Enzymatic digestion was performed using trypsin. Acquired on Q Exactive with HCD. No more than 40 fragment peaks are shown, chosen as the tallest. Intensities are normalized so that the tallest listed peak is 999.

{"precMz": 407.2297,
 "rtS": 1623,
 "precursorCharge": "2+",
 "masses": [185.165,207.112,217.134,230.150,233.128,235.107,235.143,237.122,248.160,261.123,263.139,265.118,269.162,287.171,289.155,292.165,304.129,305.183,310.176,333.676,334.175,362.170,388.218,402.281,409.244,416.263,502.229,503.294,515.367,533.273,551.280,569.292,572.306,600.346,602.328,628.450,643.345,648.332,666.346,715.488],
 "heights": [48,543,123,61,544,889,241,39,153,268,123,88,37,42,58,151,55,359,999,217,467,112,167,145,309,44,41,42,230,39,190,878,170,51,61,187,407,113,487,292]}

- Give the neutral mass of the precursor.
  812.445 Da, obtained as 2 × (m/z − 1.00728).

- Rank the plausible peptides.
  AVAYVYK (99%)

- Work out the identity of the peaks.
  y2+ (310.176) | y5+ (643.345) | y3+ (409.244) | y4+ (572.306) | y2-H2O+ (292.165)

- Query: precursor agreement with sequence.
  The calculated value is m/z 407.2289, and the resulting error is +2.0 ppm.

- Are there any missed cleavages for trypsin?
  None present.

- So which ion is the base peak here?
  That peak, m/z 310.176, is y2+: the last 2 residues (YK), charge 1+.

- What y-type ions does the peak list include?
  y2, y3, y4 and y5.